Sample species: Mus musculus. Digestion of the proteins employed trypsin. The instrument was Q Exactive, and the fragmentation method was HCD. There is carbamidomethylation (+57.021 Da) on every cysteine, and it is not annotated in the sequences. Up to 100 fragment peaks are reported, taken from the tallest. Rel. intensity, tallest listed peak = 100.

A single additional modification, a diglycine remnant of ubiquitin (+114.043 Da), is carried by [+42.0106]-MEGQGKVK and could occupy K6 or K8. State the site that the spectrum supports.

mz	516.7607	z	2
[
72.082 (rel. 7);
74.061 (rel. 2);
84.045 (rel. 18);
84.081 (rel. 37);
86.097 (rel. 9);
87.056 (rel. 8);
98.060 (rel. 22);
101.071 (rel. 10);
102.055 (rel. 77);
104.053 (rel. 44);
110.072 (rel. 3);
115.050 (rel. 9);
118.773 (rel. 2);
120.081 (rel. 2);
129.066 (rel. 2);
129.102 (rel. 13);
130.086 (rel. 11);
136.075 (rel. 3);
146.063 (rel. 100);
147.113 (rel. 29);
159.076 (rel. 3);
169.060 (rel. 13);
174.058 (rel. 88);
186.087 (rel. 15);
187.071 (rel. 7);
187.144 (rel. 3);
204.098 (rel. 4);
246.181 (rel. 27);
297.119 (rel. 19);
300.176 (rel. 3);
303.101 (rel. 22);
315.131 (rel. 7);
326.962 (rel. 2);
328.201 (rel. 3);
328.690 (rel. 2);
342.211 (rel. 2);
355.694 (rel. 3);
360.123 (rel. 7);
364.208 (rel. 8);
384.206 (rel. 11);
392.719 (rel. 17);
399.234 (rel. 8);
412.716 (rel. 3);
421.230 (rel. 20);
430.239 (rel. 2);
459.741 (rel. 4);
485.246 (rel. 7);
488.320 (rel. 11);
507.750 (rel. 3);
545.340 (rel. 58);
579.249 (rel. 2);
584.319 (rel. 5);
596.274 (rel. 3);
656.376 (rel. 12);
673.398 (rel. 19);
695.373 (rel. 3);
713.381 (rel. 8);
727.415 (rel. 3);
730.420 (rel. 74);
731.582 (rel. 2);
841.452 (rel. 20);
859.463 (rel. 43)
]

Site: K6. Peptide: [+42.0106]-MEGQGK[+114.0429]VK. The site that agrees with y1+ at 147.113 and y2+ at 246.181 is K6 and not K8.

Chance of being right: 0.99
Peak identities: 72.082 = imm. V, 84.045 = imm. E-H2O, 84.081 = imm. K-NH3, 101.071 = imm. Q, 102.055 = imm. E, 104.053 = imm. M, 129.102 = y1-H2O+, 130.086 = y1-NH3+, 146.063 = a1+, 147.113 = y1+, 159.076 = int EG-CO, 169.060 = int EG-H2O, 174.058 = b1+, 186.087 = int GQ, 187.071 = int EG, 246.181 = y2+, 297.119 = int EGQ-H2O, 303.101 = b2+, 315.131 = int EGQ, 328.690 = y5-NH3++, 342.211 = int K[+114.0429]V, 360.123 = b3+, 399.234 = int GK[+114.0429]V, 421.230 = y7-H2O++, 430.239 = y7++, 485.246 = int GQGK[+114.0429], 488.320 = y3+, 507.750 = precursor-H2O++, 545.340 = y4+, 656.376 = y5-NH3+, 673.398 = y5+, 730.420 = y6+, 841.452 = y7-H2O+, 859.463 = y7+